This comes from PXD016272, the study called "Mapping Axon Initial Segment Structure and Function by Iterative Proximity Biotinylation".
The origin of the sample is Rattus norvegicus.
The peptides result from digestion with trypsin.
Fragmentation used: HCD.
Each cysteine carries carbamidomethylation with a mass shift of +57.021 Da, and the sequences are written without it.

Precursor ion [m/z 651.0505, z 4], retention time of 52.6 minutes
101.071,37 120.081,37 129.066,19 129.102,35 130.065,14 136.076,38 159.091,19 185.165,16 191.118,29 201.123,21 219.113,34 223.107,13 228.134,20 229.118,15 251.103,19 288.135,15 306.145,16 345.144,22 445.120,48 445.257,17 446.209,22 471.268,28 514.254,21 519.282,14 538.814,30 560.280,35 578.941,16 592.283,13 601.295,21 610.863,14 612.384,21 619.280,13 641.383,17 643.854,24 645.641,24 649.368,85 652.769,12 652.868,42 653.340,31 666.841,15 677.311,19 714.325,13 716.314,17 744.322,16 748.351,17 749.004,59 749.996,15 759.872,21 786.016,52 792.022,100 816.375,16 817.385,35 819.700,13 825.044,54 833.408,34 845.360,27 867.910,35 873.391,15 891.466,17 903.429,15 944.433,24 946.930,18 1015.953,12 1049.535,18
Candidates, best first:
  GAVESQHFNSIDDEKVTYSEMSK [confident, 99%]
Molecular formula: C110H169N29O42S
Calculated mass: 2600.1701 Da
Precursor error: +1.1 ppm
Intensity explained: 36%
Cleavages seen: 12 of 22
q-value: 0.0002
From protein: Ankyrin 3 (Ank3, A0ABK0M8U1)
Residues: 2953-2975
Species: Rattus norvegicus
Measured neutral mass: 2600.173 Da
Order taken from the database: G1-A2, S5-Q6, S10-I11, E14-K15, Y18-K23
Fragment ions:
792.022	y20^3+
749.004	y19^3+
825.044	y21^3+
136.076	immonium Y
101.071	a2
120.081	immonium F
129.102	y1-H2O
845.360	y7
944.433	y8
601.295	y10^2+
228.134	b3
129.066	b2
677.311	y17^3+
946.930	y16^2+
716.314	y12^2+
744.322	y6
816.375	y14^2+
873.391	y15^2+
592.283	y10-H2O^2+